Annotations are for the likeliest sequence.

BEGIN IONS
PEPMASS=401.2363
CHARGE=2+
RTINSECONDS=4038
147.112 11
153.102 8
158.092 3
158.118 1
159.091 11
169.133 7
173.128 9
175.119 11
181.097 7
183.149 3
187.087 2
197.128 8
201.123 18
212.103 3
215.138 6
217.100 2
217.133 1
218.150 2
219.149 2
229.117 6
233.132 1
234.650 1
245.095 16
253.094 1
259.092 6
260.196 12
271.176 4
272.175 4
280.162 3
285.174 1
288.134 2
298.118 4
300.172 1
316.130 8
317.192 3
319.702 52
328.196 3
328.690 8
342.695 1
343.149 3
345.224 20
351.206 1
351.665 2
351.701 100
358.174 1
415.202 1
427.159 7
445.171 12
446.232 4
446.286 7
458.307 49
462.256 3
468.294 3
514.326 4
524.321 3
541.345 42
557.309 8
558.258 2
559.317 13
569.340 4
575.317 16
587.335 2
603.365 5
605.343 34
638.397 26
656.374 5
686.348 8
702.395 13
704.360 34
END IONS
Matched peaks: {"158.092": "y1-NH3", "169.133": "a2", "175.119": "y1", "197.128": "b2", "271.176": "y2-NH3", "319.702": "y6-CH4SO^2", "328.196": "y3-NH3", "345.224": "y3", "351.701": "y6^2", "415.202": "int. PM[+15.9949]IG", "458.307": "y4", "541.345": "y5-CH4SO", "605.343": "y5", "638.397": "y6-CH4SO", "702.395": "y6"}
Match: VPM[+15.9949]IGIR (99%)
Chemical formula: C35H64N10O9S
Theoretical neutral mass: 800.4578 Da
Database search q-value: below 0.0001
Taxon: Bdellovibrio bacteriovorus

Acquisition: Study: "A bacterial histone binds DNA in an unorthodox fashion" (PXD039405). Sample details: organism: Bdellovibrio bacteriovorus; material: cells; extract: whole cell extract; method: Q Exactive, HCD, 120 min gradient. Protein digestion was performed with trypsin. The method of fragmentation was HCD.